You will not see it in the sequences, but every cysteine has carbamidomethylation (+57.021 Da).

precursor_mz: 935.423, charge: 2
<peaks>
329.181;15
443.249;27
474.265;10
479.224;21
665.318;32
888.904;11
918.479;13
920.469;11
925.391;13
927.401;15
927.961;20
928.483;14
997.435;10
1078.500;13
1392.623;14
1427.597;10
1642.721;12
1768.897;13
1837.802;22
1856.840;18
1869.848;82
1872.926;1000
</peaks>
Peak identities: {"y4": 479.22, "y5": 665.32, "y7": 925.39, "y12": 1427.60, "b3": 443.25, "precursor": 1869.85}
ID: VEK(hib)STNEAMEWMNSK (0.40)
Observed mass: 1868.831 Da

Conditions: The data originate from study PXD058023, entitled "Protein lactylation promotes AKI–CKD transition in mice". In terms of species, the sample is from Mus musculus. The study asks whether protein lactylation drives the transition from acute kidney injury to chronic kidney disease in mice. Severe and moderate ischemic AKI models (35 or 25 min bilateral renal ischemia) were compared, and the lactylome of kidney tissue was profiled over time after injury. Recorded for this sample: material: kidney. Peptides were produced with trypsin as the protease. The instrument used was timsTOF Pro. The software merged each recognised isotope cluster into one peak at charge 1.